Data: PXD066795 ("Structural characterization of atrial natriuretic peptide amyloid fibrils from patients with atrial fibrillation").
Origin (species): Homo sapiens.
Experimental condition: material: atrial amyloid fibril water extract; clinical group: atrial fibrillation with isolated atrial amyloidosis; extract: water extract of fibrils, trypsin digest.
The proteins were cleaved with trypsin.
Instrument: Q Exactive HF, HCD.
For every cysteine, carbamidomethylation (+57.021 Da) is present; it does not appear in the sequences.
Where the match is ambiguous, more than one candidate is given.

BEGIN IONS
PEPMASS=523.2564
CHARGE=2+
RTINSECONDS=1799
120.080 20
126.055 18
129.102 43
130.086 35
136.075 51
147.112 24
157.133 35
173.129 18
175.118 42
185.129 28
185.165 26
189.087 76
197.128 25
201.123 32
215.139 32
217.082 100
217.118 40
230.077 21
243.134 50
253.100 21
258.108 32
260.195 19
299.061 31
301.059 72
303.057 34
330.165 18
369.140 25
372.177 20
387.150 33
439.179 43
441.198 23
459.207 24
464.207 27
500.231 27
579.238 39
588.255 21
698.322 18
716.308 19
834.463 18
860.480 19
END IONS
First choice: SELEEQLTP, probability 99%
Modifications: none | Chemical formula: C44H72N10O19 | Theoretical neutral mass: 1044.4975 Da | Error: +0.7 ppm | Share of listed intensity explained: 33% | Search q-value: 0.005 | Protein match: Apolipoprotein E (APOE, P02649) | Location: 94-102 | Taxon: Homo sapiens | Observed mass: 1044.498 Da | Specificity: one end was not made by the enzyme
Assignments: {"189.087": "a(2)", "217.082": "b(2)", "217.118": "y(2)", "330.165": "b(3)", "369.140": "internal EEQ-H2O", "372.177": "internal ELE", "387.150": "internal EEQ", "441.198": "b(4)-H2O", "459.207": "b(4)", "500.231": "internal LEEQ", "588.255": "b(5)", "716.308": "b(6)"}